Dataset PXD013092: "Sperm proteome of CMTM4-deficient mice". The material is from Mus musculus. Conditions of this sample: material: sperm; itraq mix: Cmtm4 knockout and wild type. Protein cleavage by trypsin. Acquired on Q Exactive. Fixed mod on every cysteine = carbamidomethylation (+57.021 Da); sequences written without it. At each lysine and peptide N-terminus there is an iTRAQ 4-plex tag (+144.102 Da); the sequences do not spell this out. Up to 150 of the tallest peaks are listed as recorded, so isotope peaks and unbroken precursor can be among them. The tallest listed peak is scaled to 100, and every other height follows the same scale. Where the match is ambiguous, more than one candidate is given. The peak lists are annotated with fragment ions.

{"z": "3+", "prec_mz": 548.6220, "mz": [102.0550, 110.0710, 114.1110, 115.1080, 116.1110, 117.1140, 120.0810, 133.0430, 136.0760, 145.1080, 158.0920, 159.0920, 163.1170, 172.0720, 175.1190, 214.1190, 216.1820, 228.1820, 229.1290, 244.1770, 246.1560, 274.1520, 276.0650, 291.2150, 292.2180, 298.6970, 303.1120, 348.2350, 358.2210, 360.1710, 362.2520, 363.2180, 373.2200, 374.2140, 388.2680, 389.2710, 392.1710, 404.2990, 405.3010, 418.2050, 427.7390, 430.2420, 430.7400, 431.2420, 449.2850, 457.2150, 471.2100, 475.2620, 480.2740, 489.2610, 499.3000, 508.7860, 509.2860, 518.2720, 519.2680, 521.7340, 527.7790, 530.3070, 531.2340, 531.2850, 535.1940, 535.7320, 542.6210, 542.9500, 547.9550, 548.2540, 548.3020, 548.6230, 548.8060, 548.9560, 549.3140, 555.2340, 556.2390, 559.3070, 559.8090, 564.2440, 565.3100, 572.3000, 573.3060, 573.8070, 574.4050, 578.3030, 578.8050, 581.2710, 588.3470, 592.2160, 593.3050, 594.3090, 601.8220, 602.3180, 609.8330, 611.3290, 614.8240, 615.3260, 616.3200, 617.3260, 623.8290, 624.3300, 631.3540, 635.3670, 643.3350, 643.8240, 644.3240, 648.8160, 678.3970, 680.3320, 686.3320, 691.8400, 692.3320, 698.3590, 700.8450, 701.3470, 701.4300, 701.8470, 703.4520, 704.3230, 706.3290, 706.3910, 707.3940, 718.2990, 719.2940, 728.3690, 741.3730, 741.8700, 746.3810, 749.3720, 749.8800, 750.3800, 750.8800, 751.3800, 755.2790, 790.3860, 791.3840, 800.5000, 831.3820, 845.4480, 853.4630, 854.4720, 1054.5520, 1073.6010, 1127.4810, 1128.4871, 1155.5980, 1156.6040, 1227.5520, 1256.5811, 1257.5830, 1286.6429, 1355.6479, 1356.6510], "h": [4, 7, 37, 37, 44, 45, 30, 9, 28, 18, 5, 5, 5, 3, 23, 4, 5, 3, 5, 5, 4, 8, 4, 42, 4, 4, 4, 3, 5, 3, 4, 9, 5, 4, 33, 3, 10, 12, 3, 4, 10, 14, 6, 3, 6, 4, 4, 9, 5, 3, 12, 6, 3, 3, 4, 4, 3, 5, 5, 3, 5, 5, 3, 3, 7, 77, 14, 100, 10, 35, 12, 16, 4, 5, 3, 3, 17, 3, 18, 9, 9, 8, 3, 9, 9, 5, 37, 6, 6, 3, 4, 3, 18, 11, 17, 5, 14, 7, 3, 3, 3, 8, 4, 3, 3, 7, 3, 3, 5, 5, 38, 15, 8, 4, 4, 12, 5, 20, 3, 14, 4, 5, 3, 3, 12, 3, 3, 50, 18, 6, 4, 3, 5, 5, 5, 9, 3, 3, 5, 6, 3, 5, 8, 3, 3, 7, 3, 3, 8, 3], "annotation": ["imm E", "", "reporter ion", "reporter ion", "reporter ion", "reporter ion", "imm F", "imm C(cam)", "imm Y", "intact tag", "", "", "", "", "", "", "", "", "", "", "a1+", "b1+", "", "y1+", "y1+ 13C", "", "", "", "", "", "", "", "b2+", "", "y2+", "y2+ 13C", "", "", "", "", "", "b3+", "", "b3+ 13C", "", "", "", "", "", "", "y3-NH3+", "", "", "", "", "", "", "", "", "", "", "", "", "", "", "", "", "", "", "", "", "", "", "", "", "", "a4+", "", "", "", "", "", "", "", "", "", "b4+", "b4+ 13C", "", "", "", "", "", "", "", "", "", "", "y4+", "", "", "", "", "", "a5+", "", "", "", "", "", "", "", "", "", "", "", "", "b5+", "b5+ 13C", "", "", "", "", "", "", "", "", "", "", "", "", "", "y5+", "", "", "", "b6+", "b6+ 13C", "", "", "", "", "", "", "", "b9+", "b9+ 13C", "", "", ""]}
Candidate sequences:
  EVGYIFCDQPK - very likely, 90%
Calculated mass: 1642.8269 Da
Precursor error: +10.5 ppm
Cleavages seen: 9 of 10
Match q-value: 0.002
Taxon: Mus musculus